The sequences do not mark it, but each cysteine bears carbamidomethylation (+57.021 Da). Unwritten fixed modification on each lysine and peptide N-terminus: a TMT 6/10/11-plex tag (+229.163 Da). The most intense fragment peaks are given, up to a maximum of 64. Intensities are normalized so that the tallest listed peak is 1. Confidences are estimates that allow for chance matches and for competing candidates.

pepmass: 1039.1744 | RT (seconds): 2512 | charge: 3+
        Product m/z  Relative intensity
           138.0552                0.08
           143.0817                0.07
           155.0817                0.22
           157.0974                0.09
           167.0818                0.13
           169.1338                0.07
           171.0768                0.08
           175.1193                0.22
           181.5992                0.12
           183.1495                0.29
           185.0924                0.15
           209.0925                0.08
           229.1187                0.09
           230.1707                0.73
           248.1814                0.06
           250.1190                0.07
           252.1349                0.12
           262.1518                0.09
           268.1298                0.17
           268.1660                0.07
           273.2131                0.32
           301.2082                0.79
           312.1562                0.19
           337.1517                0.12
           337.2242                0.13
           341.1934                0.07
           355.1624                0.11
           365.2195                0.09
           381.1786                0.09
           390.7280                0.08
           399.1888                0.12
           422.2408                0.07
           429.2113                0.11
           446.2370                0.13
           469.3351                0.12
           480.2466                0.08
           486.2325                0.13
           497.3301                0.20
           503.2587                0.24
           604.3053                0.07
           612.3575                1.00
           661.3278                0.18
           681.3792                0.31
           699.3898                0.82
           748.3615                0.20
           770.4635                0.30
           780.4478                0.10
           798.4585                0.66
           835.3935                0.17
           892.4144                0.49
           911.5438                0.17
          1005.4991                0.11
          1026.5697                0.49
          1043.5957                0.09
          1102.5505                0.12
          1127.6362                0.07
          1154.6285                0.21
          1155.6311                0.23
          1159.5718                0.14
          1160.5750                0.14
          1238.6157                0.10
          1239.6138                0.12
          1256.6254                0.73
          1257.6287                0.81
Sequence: APVDSVLDQPSTSMSDPGPLGSSGTGPSSR
Confidence: 99%
Close rivals: none
Modified residues: only the fixed ones; Formula: C126[13C]4H212N35[15N]O50S; Precursor mass error: +1.1 ppm; Intensity explained: 86%; Backbone bonds with an ion: 21 of 29; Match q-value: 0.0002; Observed mass: 3114.501 Da; Order taken from the database: P2-V3, P10-D16, P27-S28
Annotated peaks:
175.12: y1
262.15: y2
446.24: y4
503.26: y5
252.13: y5^2+
604.31: y6
661.33: y7
748.36: y8
835.39: y9
892.41: y10
1005.50: y11
1102.55: y12
1159.57: y13
1256.63: y14
301.21: b1
497.33: b3
612.36: b4
699.39: b5
798.46: b6
911.54: b7
1026.57: b8
1154.63: b9
429.21: y4-NH3
486.23: y5-NH3
1238.62: y14-H2O
681.38: b5-H2O
780.45: b6-H2O
273.21: a1
469.34: a3
770.46: a6
155.08: internal-PG
157.10: internal-PS-CO
167.08: internal-PS-H2O
185.09: internal-PS
229.12: internal-LD
268.17: internal-GPL
312.16: internal-PVD
365.22: internal-PGPL
399.19: internal-PVDS
422.24: internal-PGPLG
230.17: tag ion
1155.63: b9 13C
1160.58: y13 13C
1239.61: y14-H2O 13C
1257.63: y14 13C

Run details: This sample is of Rattus norvegicus origin. The sample: material: whole brain. The protease used was trypsin. Fragmentation by HCD; spectra measured on Orbitrap Fusion.